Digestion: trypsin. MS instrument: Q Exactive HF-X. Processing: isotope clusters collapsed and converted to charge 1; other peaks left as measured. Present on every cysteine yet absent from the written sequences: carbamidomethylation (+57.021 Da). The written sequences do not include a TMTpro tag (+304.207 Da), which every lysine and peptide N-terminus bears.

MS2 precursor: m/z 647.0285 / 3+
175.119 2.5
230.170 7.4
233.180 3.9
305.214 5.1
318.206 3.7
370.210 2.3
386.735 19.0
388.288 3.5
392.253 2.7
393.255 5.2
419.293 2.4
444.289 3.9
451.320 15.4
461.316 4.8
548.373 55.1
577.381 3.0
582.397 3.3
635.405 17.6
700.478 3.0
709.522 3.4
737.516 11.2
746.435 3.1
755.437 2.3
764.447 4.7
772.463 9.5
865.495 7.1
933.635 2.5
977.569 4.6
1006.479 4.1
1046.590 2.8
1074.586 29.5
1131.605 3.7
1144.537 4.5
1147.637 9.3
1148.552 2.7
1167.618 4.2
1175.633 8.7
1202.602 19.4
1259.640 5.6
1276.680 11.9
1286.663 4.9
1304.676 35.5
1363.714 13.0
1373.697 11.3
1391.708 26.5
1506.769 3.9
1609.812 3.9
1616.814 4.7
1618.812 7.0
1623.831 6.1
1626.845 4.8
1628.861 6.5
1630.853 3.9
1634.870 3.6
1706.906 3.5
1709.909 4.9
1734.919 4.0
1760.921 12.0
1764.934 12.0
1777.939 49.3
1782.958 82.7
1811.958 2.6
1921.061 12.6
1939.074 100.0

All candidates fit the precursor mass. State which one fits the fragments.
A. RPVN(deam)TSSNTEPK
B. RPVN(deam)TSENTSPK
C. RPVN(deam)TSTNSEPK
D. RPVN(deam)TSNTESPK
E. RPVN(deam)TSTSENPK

Candidate D.

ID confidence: high
Peak labels: 1939.074 [prec], 548.373 [y2], 1304.676 [b9], 1074.586 [b7], 1391.708 [b10], 386.735 [b4++], 635.405 [y3], 451.320 [y1], 1363.714 [y10-H2O], 1276.680 [a9], 1373.697 [b10-H2O], 772.463 [b4], 1147.637 [a8], 1175.633 [b8], 865.495 [y5], 305.214 [whole tag], 1286.663 [b9-H2O], 461.316 [b1], 764.447 [y4], 1167.618 [y8], 318.206 [y3++], 746.435 [y4-H2O], 1046.590 [a7], 755.437 [b4-NH3]